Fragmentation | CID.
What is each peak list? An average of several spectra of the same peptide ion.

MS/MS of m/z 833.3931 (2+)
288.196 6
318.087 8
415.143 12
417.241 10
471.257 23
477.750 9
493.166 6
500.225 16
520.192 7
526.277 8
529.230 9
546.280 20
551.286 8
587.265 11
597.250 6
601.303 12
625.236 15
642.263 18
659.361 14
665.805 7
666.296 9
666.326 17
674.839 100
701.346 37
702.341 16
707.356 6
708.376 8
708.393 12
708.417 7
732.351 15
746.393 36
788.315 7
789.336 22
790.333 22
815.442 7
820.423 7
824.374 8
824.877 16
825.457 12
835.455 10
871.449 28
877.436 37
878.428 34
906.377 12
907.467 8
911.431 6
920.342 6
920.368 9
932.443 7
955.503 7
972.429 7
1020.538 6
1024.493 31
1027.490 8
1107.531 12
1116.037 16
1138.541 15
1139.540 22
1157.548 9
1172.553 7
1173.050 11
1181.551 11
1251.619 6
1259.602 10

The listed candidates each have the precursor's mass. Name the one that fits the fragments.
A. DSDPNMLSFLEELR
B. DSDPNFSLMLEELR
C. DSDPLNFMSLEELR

C

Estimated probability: 99%
Identified fragments: 674.839: y11(2+) | 877.436: y7 | 746.393: y6 | 878.428: y7+i | 1024.493: y8 | 790.333: b7+i | 789.336: b7 | 546.280: y4 | 642.263: b6 | 666.326: y11-NH3(2+) | 824.877: prec-NH3(2+) | 625.236: b6-NH3 | 732.351: y12(2+) | 1138.541: y9 | 659.361: y5 | 415.143: b4 | 417.241: y3 | 920.368: b8 | 318.087: b3 | 824.374: prec-H2O(2+) | 1251.619: y10 | 288.196: y2